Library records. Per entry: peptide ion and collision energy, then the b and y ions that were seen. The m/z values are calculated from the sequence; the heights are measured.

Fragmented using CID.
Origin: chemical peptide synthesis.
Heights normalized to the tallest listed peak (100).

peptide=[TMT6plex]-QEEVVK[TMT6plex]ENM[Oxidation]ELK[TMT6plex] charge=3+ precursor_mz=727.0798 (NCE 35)
	650.879 , 100 <b7++>
	707.901 , 67 <b8++>
	489.360 , 33 <y2>
	586.358 , 33 <b6++>
	814.451 , 33 <b5>
	845.940 , 33 <b10++>
	846.984 , 33 <y10++>
	879.481 , 33 <y5>

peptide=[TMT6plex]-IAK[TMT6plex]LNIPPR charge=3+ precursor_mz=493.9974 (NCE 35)
	499.842 , 100 <b5++>
	556.384 , 81 <b6++>
	569.369 , 50 <y8++>
	369.224 , 20 <y3>
	386.278 , 20 <b3++>
	482.309 , 17 <y4>
	604.910 , 15 <b7++>
	653.437 , 15 <b8++>
	175.119 , 12 <y1>
	343.254 , 11 <b1>
	442.820 , 11 <b4++>
	533.850 , 11 <y7++>
	596.352 , 11 <y5>
	709.436 , 7 <y6>
	414.291 , 6 <b2>
	272.172 , 2 <y2>
	998.676 , 2 <b5>
	1111.760 , 2 <b6>

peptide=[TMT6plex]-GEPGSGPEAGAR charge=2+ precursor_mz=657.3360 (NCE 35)
	898.438 , 100 <y10>
	416.234 , 79 <b2>
	374.215 , 36 <y4>
	940.457 , 35 <b8>
	287.192 , 11 <b1>
	1139.553 , 10 <b11>
	714.362 , 9 <b6>
	1011.494 , 9 <b9>
	570.308 , 6 <b4>
	600.310 , 6 <y6>
	1068.516 , 6 <b10>
	513.287 , 3 <b3>
	744.363 , 3 <y8>
	801.385 , 3 <y9>
	1027.480 , 3 <y11>
	303.178 , 2 <y3>
	811.415 , 2 <b7>
	246.156 , 1 <y2>
	372.685 , 1 <y8++>

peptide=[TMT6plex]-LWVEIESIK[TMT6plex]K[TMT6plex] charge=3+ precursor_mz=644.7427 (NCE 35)
	376.276 , 100 <y1>
	778.976 , 100 <b9++>
	733.534 , 86 <y2>
	933.650 , 76 <y4>
	628.402 , 49 <b3>
	999.571 , 30 <b6>
	367.270 , 8 <y2++>
	702.447 , 8 <y8++>
	870.529 , 8 <b5>
	1199.687 , 8 <b8>
	1403.887 , 5 <y8>
	467.328 , 3 <y4++>
	529.334 , 3 <b2>
	757.445 , 3 <b4>

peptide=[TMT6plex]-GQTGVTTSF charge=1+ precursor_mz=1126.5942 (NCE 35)
	672.388 , 100 <b5>
	773.435 , 69 <b6>
	874.483 , 67 <b7>
	961.515 , 64 <b8>
	573.319 , 55 <b4>
	516.298 , 24 <b3>
	415.250 , 19 <b2>
	712.351 , 2 <y7>
	840.410 , 2 <y8>